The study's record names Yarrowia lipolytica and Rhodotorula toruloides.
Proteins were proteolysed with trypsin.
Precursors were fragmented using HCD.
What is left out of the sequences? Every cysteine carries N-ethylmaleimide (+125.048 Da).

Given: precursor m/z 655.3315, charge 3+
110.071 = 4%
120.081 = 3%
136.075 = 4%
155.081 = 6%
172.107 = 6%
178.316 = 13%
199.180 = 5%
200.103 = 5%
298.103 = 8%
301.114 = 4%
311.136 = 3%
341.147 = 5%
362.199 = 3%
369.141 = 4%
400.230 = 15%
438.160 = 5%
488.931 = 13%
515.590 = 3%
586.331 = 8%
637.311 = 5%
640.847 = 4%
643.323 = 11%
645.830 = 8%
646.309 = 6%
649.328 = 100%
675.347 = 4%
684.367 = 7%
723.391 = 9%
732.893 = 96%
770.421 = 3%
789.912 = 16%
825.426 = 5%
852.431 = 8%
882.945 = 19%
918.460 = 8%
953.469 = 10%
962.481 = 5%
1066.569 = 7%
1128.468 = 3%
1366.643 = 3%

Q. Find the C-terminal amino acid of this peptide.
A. Arginine, written R.

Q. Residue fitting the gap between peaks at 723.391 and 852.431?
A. The residue matching the gap of 129.040 is glutamate (E), residue mass 129.043.

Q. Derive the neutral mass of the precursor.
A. That works out to 1962.973 Da: (m/z − 1.00728) × 3.

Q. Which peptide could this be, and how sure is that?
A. QADANPSTLLTEHSVPQR
Certainty: 99%

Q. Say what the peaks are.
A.
* 400.230 = y3
* 586.331 = y5
* 723.391 = y6
* 362.199 = y6(2+)
* 852.431 = y7
* 953.469 = y8
* 1066.569 = y9
* 640.847 = y11(2+)
* 684.367 = y12(2+)
* 732.893 = y13(2+)
* 789.912 = y14(2+)
* 825.426 = y15(2+)
* 882.945 = y16(2+)
* 918.460 = y17(2+)
* 200.103 = b2
* 298.103 = b3-17
* 369.141 = b4-17
* 172.107 = a2
* 649.328 = precursor-18(3+)
* 301.114 = int DAN
* 110.071 = imm(H)

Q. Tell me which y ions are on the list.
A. y3, y5, y6, y7, y8, y9, y11, y12, y13, y14, y15, y16 and y17.

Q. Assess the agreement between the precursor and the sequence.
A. The calculated value is m/z 655.3326, and the resulting error is -1.7 ppm.

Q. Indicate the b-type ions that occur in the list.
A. b2.

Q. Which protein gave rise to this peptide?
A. RHTO0S02e11628g1_1 (RHTO0S_02e11628g, A0A061AHZ0, Rhodotorula toruloides), residues 55 to 72; the same sequence is also encoded elsewhere (other genes: 1).